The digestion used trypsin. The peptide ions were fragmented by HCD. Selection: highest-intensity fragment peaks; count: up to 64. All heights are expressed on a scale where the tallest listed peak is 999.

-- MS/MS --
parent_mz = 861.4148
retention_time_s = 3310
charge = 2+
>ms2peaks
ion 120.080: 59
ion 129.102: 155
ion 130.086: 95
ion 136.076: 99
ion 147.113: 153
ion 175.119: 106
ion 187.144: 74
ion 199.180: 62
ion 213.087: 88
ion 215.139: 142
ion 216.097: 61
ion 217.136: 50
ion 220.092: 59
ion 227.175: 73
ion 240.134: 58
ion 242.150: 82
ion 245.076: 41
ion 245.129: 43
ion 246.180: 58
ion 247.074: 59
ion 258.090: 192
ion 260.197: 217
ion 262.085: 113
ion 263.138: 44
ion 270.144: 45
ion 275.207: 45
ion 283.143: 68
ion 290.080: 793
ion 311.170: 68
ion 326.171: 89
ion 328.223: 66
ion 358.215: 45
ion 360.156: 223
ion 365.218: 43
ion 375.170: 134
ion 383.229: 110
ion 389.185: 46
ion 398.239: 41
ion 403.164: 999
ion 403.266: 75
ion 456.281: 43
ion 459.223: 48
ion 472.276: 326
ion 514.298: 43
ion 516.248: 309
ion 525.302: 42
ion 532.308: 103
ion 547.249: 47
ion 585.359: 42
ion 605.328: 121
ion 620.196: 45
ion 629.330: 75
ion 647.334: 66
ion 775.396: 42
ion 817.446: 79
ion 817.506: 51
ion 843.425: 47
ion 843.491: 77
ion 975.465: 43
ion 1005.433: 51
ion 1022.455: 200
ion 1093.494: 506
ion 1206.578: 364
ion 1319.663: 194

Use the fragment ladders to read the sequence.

Precursor (2+) at m/z 861.4148: neutral mass 1720.815 Da.

We read the y series from the C-terminus, starting from water plus a proton (19.018):
y1 147.113: +128.095 = K
y2 275.207: +128.094 = K
y3 403.266: +128.059 = Q
y4 532.308: +129.042 = E
y5 647.334: +115.026 = D
y6 775.396: +128.062 = Q
y8 1022.455: +247.059 = a gap (could be C(+57.02) + S, in either order)
y9 1093.494: +71.039 = A
y10 1206.578: +113.084 = L/I
y11 1319.663: +113.085 = L/I
Last y ion to whole peptide (MH+): 402.16 = residues not identified by this step

Take a proton (1.007) as the start and read the b series from the N-terminus:
b2 290.080: +289.073 = a gap (could be C(+57.02) + E, in either order)
b3 403.164: +113.084 = L/I
b4 516.248: +113.084 = L/I
b5 629.330: +113.082 = L/I

Result: {289.073}LLLA{247.059}QDEQKK, incomplete where a mass is shown. Each L may be isoleucine.

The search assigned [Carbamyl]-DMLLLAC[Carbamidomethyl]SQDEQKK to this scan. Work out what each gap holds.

The gap of 289.073 is [Carbamyl]-DM, calculated 289.073.
The gap of 247.059 is C[Carbamidomethyl]S, calculated 247.063.
The peptide's calculated mass is 1720.812 Da.

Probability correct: 0.99
Fragment annotation:
147.113: y1 +K
275.207: y2 +K
403.266: y3 +Q
532.308: y4 +E
647.334: y5 +D
775.396: y6 +Q
1022.455: y8 +C[Carbamidomethyl]S
1093.494: y9 +A
547.249: y9 2+
1206.578: y10 +L
1319.663: y11 +L
290.080: b2 +[Carbamyl]-DM
403.164: b3 +L
516.248: b4 +L
629.330: b5 +L
129.102: y1-H2O
130.086: y1-NH3
514.298: y4-H2O
1005.433: y8-NH3
262.085: a2
375.170: a3
199.180: internal LL-CO
216.097: internal SQ
217.136: internal ML-CO
227.175: internal LL
245.076: internal DE
245.129: internal ML
358.215: internal MLL